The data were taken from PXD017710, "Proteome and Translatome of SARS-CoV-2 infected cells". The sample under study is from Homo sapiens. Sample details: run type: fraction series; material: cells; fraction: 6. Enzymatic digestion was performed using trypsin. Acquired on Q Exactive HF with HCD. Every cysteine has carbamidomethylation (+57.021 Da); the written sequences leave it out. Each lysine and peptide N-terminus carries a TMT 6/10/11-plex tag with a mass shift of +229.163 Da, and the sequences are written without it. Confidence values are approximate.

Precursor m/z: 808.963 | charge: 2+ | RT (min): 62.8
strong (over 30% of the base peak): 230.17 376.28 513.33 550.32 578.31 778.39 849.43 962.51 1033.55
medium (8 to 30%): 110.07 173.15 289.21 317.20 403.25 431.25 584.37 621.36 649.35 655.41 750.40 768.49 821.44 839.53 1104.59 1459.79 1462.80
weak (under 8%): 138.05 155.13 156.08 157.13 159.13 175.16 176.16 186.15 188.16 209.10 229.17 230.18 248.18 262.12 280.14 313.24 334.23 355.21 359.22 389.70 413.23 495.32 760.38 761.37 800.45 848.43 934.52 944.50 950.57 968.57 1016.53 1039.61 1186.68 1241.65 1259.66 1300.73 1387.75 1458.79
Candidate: SNFAEALAAHK 99%
PTMs: only the fixed ones; Molecular formula: C67[13C]8H119N17[15N]2O20; Calculated monoisotopic mass: 1615.9088 Da; Bonds covered: 10 of 10; Neutral mass: 1615.911 Da
Fragment annotation: Imm-H (110.07) | int AH (209.10) | whole tag (230.17) | int NF (262.12) | int AAH (280.14) | a1 (289.21) | b1 (317.20) | y1 (376.28) | a2 (403.25) | b2-18 (413.23) | b2 (431.25) | y2-18 (495.32) | y2 (513.33) | a3 (550.32) | b3 (578.31) | y3 (584.37) | a4 (621.36) | b4 (649.35) | y4 (655.41) | a5 (750.40) | b5-18 (760.38) | b5-17 (761.37) | y5 (768.49) | b5 (778.39) | prec-17^2 (800.45) | a6 (821.44) | y6 (839.53) | b6 (849.43) | a7 (934.52) | b7-18 (944.50) | y7-18 (950.57) | b7 (962.51) | y7 (968.57) | b8-17 (1016.53) | b8 (1033.55) | y8 (1039.61) | b9 (1104.59) | y9 (1186.68) | b10 (1241.65) | y10 (1300.73)